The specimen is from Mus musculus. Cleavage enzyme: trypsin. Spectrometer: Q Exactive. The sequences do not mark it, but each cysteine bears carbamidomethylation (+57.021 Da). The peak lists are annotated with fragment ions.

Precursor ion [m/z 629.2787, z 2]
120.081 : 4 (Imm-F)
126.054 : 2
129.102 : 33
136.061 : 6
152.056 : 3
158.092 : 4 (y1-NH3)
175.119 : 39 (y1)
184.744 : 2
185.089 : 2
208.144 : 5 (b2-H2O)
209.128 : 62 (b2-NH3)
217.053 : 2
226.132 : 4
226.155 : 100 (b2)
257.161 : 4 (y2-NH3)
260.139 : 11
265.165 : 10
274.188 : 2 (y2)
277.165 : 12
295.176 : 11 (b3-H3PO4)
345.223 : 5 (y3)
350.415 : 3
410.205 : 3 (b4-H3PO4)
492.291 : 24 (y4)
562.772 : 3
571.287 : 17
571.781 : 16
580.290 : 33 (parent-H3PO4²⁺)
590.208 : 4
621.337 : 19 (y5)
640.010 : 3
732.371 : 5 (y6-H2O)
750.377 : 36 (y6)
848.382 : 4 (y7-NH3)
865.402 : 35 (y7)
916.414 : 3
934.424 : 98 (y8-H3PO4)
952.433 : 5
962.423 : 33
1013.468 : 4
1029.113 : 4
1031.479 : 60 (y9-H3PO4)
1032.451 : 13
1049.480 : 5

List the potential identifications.
KPS(ph)DEEFAVR, 99%

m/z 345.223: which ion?
The ion at m/z 345.223 is y3, corresponding to the last 3 residues (AVR), charge 1+.